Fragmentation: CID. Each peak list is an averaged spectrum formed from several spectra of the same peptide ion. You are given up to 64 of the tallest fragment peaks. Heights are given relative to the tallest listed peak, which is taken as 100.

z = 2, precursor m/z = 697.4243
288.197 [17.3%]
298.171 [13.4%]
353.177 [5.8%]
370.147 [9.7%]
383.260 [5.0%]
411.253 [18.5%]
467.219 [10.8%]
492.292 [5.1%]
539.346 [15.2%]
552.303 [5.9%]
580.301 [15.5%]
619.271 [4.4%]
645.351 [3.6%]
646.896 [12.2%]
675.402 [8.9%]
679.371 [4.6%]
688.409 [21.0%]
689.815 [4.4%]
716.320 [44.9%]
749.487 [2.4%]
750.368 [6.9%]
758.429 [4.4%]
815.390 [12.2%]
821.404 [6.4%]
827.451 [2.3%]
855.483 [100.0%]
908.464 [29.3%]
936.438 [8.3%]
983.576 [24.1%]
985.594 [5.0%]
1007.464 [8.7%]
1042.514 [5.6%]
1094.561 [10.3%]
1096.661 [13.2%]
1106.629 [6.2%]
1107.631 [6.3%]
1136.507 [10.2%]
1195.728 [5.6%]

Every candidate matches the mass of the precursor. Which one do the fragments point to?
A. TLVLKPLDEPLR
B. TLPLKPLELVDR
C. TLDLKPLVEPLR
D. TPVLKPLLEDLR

D; TPVLKPLLEDLR. Number of matched b and y ions: 4 for A, 1 for B, 3 for C and 14 for D.

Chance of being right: 99%
Fragment assignments: {"y2": 288.197, "b3": 298.171, "a4": 383.260, "b4": 411.253, "y8 2+": 492.292, "b5": 539.346, "y5": 645.351, "y11 2+": 646.896, "precursor-H2O 2+": 688.409, "b7": 749.487, "y6": 758.429, "y7": 855.483, "y8": 983.576, "y9": 1096.661, "b10": 1106.629, "b10 isotope": 1107.631, "y10": 1195.728}